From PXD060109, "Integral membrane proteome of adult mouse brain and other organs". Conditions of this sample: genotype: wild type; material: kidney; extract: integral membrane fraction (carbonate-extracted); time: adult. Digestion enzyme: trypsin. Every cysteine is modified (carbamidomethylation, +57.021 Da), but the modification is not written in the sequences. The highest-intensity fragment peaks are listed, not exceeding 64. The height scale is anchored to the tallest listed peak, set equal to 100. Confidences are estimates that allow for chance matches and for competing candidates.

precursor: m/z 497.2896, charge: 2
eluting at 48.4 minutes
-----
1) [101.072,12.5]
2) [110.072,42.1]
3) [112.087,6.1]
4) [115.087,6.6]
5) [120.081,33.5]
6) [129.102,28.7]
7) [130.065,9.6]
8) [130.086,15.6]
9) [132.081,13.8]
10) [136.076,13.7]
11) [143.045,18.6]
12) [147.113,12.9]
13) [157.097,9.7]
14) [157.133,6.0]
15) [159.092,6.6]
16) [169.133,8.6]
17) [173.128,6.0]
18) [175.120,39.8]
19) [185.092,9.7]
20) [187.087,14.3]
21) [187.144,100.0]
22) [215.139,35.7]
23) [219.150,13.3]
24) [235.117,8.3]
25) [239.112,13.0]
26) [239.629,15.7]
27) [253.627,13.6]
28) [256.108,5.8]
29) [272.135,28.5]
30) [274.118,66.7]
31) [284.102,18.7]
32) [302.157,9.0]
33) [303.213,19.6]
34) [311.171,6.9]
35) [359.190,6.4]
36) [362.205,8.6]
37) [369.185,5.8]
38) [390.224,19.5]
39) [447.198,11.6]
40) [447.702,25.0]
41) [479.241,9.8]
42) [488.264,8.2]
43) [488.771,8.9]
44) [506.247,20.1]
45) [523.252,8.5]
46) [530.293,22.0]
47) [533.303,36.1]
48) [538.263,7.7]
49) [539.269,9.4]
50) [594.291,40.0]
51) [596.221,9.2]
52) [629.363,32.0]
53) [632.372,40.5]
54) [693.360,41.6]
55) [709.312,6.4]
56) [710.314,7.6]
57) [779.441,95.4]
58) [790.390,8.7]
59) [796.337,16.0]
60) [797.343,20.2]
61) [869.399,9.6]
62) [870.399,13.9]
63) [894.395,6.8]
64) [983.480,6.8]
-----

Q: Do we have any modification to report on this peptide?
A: No, none.

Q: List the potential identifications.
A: TLFVTEKR
Certainty: very high, 99%

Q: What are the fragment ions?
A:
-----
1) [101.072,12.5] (?)
2) [110.072,42.1] (?)
3) [112.087,6.1] (imm(R-NH3))
4) [115.087,6.6] (?)
5) [120.081,33.5] (imm(F))
6) [129.102,28.7] (?)
7) [130.065,9.6] (?)
8) [130.086,15.6] (?)
9) [132.081,13.8] (?)
10) [136.076,13.7] (?)
11) [143.045,18.6] (?)
12) [147.113,12.9] (?)
13) [157.097,9.7] (?)
14) [157.133,6.0] (?)
15) [159.092,6.6] (?)
16) [169.133,8.6] (?)
17) [173.128,6.0] (?)
18) [175.120,39.8] (y(1))
19) [185.092,9.7] (?)
20) [187.087,14.3] (?)
21) [187.144,100.0] (a(2))
22) [215.139,35.7] (b(2))
23) [219.150,13.3] (?)
24) [235.117,8.3] (?)
25) [239.112,13.0] (?)
26) [239.629,15.7] (?)
27) [253.627,13.6] (?)
28) [256.108,5.8] (?)
29) [272.135,28.5] (?)
30) [274.118,66.7] (?)
31) [284.102,18.7] (?)
32) [302.157,9.0] (?)
33) [303.213,19.6] (y(2))
34) [311.171,6.9] (?)
35) [359.190,6.4] (internal-TEK)
36) [362.205,8.6] (b(3))
37) [369.185,5.8] (?)
38) [390.224,19.5] (y(6)^2)
39) [447.198,11.6] (?)
40) [447.702,25.0] (?)
41) [479.241,9.8] (?)
42) [488.264,8.2] (?)
43) [488.771,8.9] (prec-NH3^2)
44) [506.247,20.1] (?)
45) [523.252,8.5] (?)
46) [530.293,22.0] (?)
47) [533.303,36.1] (y(4))
48) [538.263,7.7] (?)
49) [539.269,9.4] (?)
50) [594.291,40.0] (?)
51) [596.221,9.2] (?)
52) [629.363,32.0] (?)
53) [632.372,40.5] (y(5))
54) [693.360,41.6] (?)
55) [709.312,6.4] (?)
56) [710.314,7.6] (?)
57) [779.441,95.4] (y(6))
58) [790.390,8.7] (?)
59) [796.337,16.0] (?)
60) [797.343,20.2] (?)
61) [869.399,9.6] (?)
62) [870.399,13.9] (?)
63) [894.395,6.8] (?)
64) [983.480,6.8] (?)
-----

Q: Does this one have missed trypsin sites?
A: 1 missed: after K7.